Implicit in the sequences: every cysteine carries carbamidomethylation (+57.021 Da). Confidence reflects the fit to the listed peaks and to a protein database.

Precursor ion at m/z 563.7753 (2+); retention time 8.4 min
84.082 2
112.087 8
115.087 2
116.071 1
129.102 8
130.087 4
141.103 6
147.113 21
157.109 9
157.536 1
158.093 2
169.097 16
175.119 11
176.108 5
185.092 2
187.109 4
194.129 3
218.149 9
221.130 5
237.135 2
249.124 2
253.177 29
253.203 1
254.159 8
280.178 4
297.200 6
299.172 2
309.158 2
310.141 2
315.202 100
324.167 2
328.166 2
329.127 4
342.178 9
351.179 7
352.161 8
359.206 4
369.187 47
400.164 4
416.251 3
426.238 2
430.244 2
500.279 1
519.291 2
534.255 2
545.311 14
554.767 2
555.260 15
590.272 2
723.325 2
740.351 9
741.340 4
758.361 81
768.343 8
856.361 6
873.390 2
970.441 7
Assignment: RPDPACAPSR (99%)
Molecular formula: C45H75N17O15S; Calculated mass: 1125.5349 Da; Precursor error: +1.0 ppm
Peaks accounted for: imm R-NH3 (112.087), internal-PA-CO (141.103), y1-H2O+ (157.109), y1-NH3+ (158.093), internal-PA (169.097), y1+ (175.119), internal-PS (185.092), b2-NH3+ (237.135), b2+ (254.159), internal-PDP (310.141), internal-PAC (329.127), y3-NH3+ (342.178), b3-H2O+ (351.179), b3-NH3+ (352.161), y3+ (359.206), b3+ (369.187), internal-PACA (400.164), y4+ (430.244), parent-H2O++ (554.767), parent-NH3++ (555.260), y5+ (590.272), y7-H2O+ (740.351), y7-NH3+ (741.340), y7+ (758.361), b7+ (768.343), y8-NH3+ (856.361), y8+ (873.390), y9+ (970.441)

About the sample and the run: In terms of species, the sample is from Hyphomicrobium sp. MC8b. Recorded for this sample: strain: MC8b; material: cells; medium: mineral minimal medium; time: exponential phase; genome: PRJEB40967. The proteins were cleaved with trypsin. Measurements were performed with Q Exactive HF as the instrument.